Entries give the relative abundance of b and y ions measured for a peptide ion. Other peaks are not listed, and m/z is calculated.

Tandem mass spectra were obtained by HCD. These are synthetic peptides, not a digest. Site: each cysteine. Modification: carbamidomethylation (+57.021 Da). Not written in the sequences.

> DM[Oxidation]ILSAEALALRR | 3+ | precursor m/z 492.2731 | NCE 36
- 175.1190,28 (y1)
- 258.1743,1 (y4 2+)
- 263.0696,59 (b2)
- 314.7163,3 (y5 2+)
- 331.2201,2 (y2)
- 350.2348,22 (y6 2+)
- 376.1537,7 (b3)
- 414.7561,6 (y7 2+)
- 444.3041,3 (y3)
- 450.2747,13 (y8 2+)
- 493.7907,77 (y9 2+)
- 515.3412,8 (y4)
- 550.3328,100 (y10 2+)
- 606.8748,69 (y11 2+)
- 628.4253,3 (y5)
- 699.4624,6 (y6)
- 828.5050,3 (y7)
- 899.5421,2 (y8)
- 986.5742,7 (y9)

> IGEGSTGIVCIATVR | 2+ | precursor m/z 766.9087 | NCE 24
- 171.1128,11 (b2)
- 175.1190,15 (y1)
- 274.1874,7 (y2)
- 300.1554,16 (b3)
- 357.1768,12 (b4)
- 375.2350,19 (y3)
- 444.2089,7 (b5)
- 446.2722,29 (y4)
- 545.2566,6 (b6)
- 545.3079,4 (y10 2+)
- 559.3562,14 (y5)
- 602.2780,9 (b7)
- 617.3347,2 (y12 2+)
- 681.8559,15 (y13 2+)
- 710.3666,23 (y14 2+)
- 715.3621,22 (b8)
- 719.3868,64 (y6)
- 814.4305,15 (b9)
- 818.4553,100 (y7)
- 931.5394,23 (y8)
- 974.4612,6 (b10)
- 988.5608,76 (y9)
- 1087.5452,7 (b11)
- 1089.6085,47 (y10)
- 1158.5823,10 (b12)
- 1176.6405,14 (y11)
- 1233.6620,24 (y12)
- 1362.7046,2 (y13)
- 1419.7261,8 (y14)

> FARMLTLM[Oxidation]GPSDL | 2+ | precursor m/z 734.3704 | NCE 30
- 132.1019,15 (y1)
- 219.1128,2 (b2)
- 247.1288,14 (y2)
- 334.1609,4 (y3)
- 375.2139,16 (b3)
- 417.2387,3 (b7 2+)
- 431.2137,44 (y4)
- 488.2351,65 (y5)
- 490.7564,4 (b8 2+)
- 506.2544,15 (b4)
- 519.2672,4 (b9 2+)
- 567.7936,1 (b10 2+)
- 611.3096,1 (b11 2+)
- 619.3384,51 (b5)
- 635.2705,19 (y6)
- 668.8231,4 (b12 2+)
- 720.3862,31 (b6)
- 748.3546,5 (y7)
- 833.4702,63 (b7)
- 849.4022,5 (y8)
- 962.4863,3 (y9)
- 980.5056,100 (b8)
- 1037.5271,51 (b9)
- 1221.6118,6 (b11)
- 1249.6279,3 (y11)
- 1336.6388,11 (b12)

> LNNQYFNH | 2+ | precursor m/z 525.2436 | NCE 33
- 156.0768,100 (y1)
- 228.1343,5 (b2)
- 270.1197,7 (y2)
- 342.1772,1 (b3)
- 417.1881,8 (y3)
- 580.2514,6 (y4)
- 822.3529,5 (y6)
- 936.3959,2 (y7)

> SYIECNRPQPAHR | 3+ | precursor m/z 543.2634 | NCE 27
- 175.1190,3 (y1)
- 251.1026,25 (b2)
- 364.1867,4 (b3)
- 431.2437,2 (y7 2+)
- 480.2677,4 (y4)
- 488.2652,5 (y8 2+)
- 568.2805,28 (y9 2+)
- 632.8018,83 (y10 2+)
- 689.3439,100 (y11 2+)
- 705.3791,3 (y6)
- 770.8755,3 (y12 2+)

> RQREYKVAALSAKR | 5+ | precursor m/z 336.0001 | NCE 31
- 175.1190,52 (y1)
- 187.6292,3 (y3 2+)
- 221.1377,15 (b3 2+)
- 231.1452,11 (y4 2+)
- 285.1670,8 (b2)
- 285.6590,51 (b4 2+)
- 287.6872,23 (y5 2+)
- 303.2139,25 (y2)
- 315.2064,3 (y9 3+)
- 320.8506,10 (b7 3+)
- 323.2057,20 (y6 2+)
- 344.5297,3 (b8 3+)
- 358.7243,18 (y7 2+)
- 367.1906,22 (b5 2+)
- 368.2087,3 (b9 3+)
- 374.2510,38 (y3)
- 431.2381,73 (b6 2+)
- 441.2681,1 (b3)
- 461.2831,100 (y4)
- 480.7723,4 (b7 2+)
- 516.2909,7 (b8 2+)
- 551.8094,9 (b9 2+)
- 574.3671,35 (y5)
- 608.3515,2 (b10 2+)
- 645.4042,14 (y6)
- 716.4413,5 (y7)
- 733.3740,2 (b5)

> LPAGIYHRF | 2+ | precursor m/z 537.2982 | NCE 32
- 166.0863,5 (y1)
- 211.1441,11 (b2)
- 282.1812,4 (b3)
- 322.1874,7 (y2)
- 339.2027,14 (b4)
- 396.7112,9 (y6 2+)
- 432.2298,10 (y7 2+)
- 459.2463,9 (y3)
- 480.7561,100 (y8 2+)
- 622.3096,46 (y4)
- 735.3937,8 (y5)
- 792.4152,47 (y6)
- 863.4523,70 (y7)
- 960.5050,20 (y8)

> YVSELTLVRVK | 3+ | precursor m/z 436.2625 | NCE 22
- 263.1390,11 (b2)
- 402.2823,2 (y3)
- 414.7869,5 (y7 2+)
- 479.3082,2 (y8 2+)
- 501.3507,4 (y4)
- 522.8242,100 (y9 2+)
- 572.3585,18 (y10 2+)
- 614.4348,3 (y5)
- 715.4825,4 (y6)
- 828.5665,2 (y7)

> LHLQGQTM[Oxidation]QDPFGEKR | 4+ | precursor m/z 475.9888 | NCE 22
- 152.1106,2 (y2 2+)
- 175.1190,2 (y1)
- 245.1426,2 (y4 2+)
- 246.6501,1 (b4 2+)
- 251.1503,28 (b2)
- 275.1608,8 (b5 2+)
- 303.2139,6 (y2)
- 326.1664,2 (y8 3+)
- 339.1901,13 (b6 2+)
- 364.2343,14 (b3)
- 367.2032,81 (y6 2+)
- 375.1782,13 (y9 3+)
- 389.7140,13 (b7 2+)
- 408.8608,46 (y10 3+)
- 424.7167,18 (y7 2+)
- 451.5470,3 (y11 3+)
- 463.2317,13 (b8 2+)
- 470.5541,6 (y12 3+)
- 488.7460,63 (y8 2+)
- 492.2929,26 (b4)
- 513.2403,2 (y13 3+)
- 527.2609,1 (b9 2+)
- 549.3143,15 (b5)
- 550.9350,3 (y14 3+)
- 562.2637,78 (y9 2+)
- 576.2787,11 (b15 3+)
- 584.7744,3 (b10 2+)
- 596.6213,1 (y15 3+)
- 612.7875,100 (y10 2+)
- 636.3464,3 (y5)
- 677.3729,29 (b6)
- 705.3275,5 (y12 2+)
- 733.3992,19 (y6)
- 778.4206,6 (b7)
- 848.4261,2 (y7)
- 925.4560,1 (b8)
- 976.4847,1 (y8)

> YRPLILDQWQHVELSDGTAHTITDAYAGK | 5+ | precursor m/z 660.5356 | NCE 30
- 147.1128,15 (y1)
- 204.1343,17 (y2)
- 275.1714,14 (y3)
- 320.1717,11 (b2)
- 322.2000,8 (b5 2+)
- 378.7420,5 (b6 2+)
- 436.2554,2 (b7 2+)
- 438.2347,3 (y4)
- 509.2718,11 (y5)
- 530.3085,63 (b4)
- 538.7722,15 (y10 2+)
- 574.2908,5 (y11 2+)
- 624.2988,6 (y6)
- 643.3926,100 (b5)
- 653.3253,22 (y13 2+)
- 662.6570,5 (y19 3+)
- 710.8388,8 (y14 2+)
- 725.3464,12 (y7)
- 754.3548,18 (y15 2+)
- 756.4767,12 (b6)
- 767.3696,18 (y21 3+)
- 810.0558,3 (y22 3+)
- 810.8969,11 (y16 2+)
- 838.4305,11 (y8)
- 839.9387,12 (b13 2+)
- 848.3981,28 (y23 3+)
- 871.5036,11 (b7)
- 875.4182,15 (y17 2+)
- 886.0928,12 (y24 3+)
- 924.9523,11 (y18 2+)
- 939.4782,15 (y9)
- 993.4818,14 (y19 2+)
- 999.5622,5 (b8)
- 1076.5371,9 (y10)

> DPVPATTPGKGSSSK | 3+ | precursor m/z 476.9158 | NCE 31
- 147.1128,3 (y1)
- 213.0870,35 (b2)
- 234.1448,1 (y2)
- 312.1554,19 (b3)
- 374.2034,10 (y8 2+)
- 424.7273,3 (y9 2+)
- 465.2303,8 (y5)
- 475.2511,5 (y10 2+)
- 510.7697,10 (y11 2+)
- 511.2693,5 (b11 2+)
- 559.2960,100 (y12 2+)
- 593.3253,2 (y6)
- 608.8303,7 (y13 2+)
- 650.3468,4 (y7)
- 747.3995,47 (y8)
- 848.4472,10 (y9)
- 949.4949,17 (y10)
- 1020.5320,8 (y11)
- 1021.5313,3 (b11)

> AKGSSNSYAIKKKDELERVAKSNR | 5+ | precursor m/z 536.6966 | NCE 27
- 200.1394,20 (b2)
- 567.6637,20 (y14 3+)
- 601.3360,10 (y10 2+)
- 605.3584,40 (y15 3+)
- 629.0374,100 (y16 3+)
- 632.2998,10 (b7)
- 658.8495,10 (y11 2+)
- 683.3919,40 (y17 3+)
- 712.4026,30 (y18 3+)
- 779.4276,20 (y20 3+)

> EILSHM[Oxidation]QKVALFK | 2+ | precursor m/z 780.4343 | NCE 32
- 147.1128,40 (y1)
- 243.1339,66 (b2)
- 294.1812,100 (y2)
- 407.2653,16 (y3)
- 478.3024,29 (y4)
- 559.3130,19 (y9 2+)
- 580.3090,10 (b5)
- 602.8290,36 (y10 2+)
- 659.3710,40 (y11 2+)
- 707.3816,11 (b12 2+)
- 715.9130,14 (y12 2+)
- 833.5244,14 (y7)
- 980.5598,16 (y8)
- 1153.6034,11 (b10)
- 1204.6506,17 (y10)
- 1266.6875,17 (b11)

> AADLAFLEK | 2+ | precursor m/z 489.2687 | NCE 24
- 143.0815,47 (b2)
- 147.1128,4 (y1)
- 258.1085,38 (b3)
- 276.1554,6 (y2)
- 360.7182,1 (y6 2+)
- 371.1925,8 (b4)
- 389.2395,7 (y3)
- 418.2316,2 (y7 2+)
- 442.2296,4 (b5)
- 453.7502,3 (y8 2+)
- 536.3079,21 (y4)
- 589.2980,1 (b6)
- 607.3450,50 (y5)
- 720.4291,26 (y6)
- 835.4560,100 (y7)
- 906.4931,14 (y8)